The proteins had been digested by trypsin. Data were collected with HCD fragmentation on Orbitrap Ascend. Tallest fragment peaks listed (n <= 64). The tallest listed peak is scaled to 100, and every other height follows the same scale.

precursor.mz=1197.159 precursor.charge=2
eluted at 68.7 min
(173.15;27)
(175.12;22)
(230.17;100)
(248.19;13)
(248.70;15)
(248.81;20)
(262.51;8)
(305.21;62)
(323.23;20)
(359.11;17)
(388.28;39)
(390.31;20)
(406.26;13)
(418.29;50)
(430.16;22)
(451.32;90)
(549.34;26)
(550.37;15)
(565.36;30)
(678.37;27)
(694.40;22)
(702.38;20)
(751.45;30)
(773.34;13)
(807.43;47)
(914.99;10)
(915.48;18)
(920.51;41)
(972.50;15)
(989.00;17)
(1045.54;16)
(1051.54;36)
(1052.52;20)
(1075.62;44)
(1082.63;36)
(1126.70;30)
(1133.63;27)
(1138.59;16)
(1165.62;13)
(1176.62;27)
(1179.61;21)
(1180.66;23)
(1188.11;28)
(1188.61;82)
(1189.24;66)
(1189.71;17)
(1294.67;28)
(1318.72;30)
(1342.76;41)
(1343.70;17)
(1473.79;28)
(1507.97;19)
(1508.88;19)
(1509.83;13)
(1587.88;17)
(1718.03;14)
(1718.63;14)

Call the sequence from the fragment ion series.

Precursor at m/z 1197.159 and 2+, hence neutral mass 2392.303 Da.

y-ion series, C-terminus onward, starting at 19.018 (water plus a proton):
y1 451.32: +432.30 = K(+304.21)
y2 565.36: +114.04 = N
y3 694.40: +129.04 = E
y4 1126.70: +432.30 = K(+304.21)
y6 1342.76: +216.06 = a gap that could be D + T, or E + S
MH+ - last y ion: 1050.55 = a gap, not read here

Beginning at a proton (1.007), read the b ions from the N-terminus:
b1 418.29: +417.28 = L/I with the terminal +304.21
b2 549.34: +131.05 = M
b3 678.37: +129.03 = E
b4 807.43: +129.06 = E
b5 920.51: +113.08 = L/I
b6 1051.54: +131.03 = M
b7 1138.59: +87.05 = S

b 1138.59 plus y 1126.70 differs from the neutral mass plus two protons by 129.03 = E

Result: (tmtpro)-LMEEIMSEK(tmtpro)ENK(tmtpro), 2392.316 Da (calculated). The steps do not tell L from I, so the letters chosen there are not shown by the ladders.

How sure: 99%
Peak labels:
305.21 intact tag
390.31 a1
418.29 b1
451.32 y1
549.34 b2
565.36 y2
678.37 b3
694.40 y3
807.43 b4
914.99 b10^2+
920.51 b5
1051.54 b6
1126.70 y4
1138.59 b7
1342.76 y6